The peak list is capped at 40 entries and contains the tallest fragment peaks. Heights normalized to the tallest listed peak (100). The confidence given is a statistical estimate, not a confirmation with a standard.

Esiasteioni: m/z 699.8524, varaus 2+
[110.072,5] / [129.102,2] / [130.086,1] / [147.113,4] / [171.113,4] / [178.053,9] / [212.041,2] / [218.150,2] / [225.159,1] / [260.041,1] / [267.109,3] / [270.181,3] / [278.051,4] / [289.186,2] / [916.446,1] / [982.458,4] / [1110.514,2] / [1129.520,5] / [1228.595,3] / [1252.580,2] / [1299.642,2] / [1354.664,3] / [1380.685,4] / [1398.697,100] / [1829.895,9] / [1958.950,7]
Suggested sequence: VAVFTQGANAEAAK + a sodium ion in place of a proton (+21.982 Da) (site open), 90%
Protein's organism: Escherichia coli; Observed mass: 1397.690 Da
Fragment annotation: {"147.113": "y1", "218.150": "y2", "289.186": "y3", "982.458": "y10", "1129.520": "y11", "1228.595": "y12", "1299.642": "y13", "171.113": "b2", "270.181": "b3", "1110.514": "b11", "1252.580": "b13", "129.102": "y1-18", "130.086": "y1-17", "1398.697": "parent"}

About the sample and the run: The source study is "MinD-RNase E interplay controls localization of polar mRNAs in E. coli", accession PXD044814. The sample is from Escherichia coli. Conditions of this sample: strain: chi1488 (minicell-producing); material: minicells (cell poles); extract: anti-GFP pull-down of MS2-GFP-bound RNA, on-bead tryptic digest. Cleaved with trypsin. Measured on Q Exactive Plus. Fragments with a clear isotope pattern were recalculated as singly charged ions.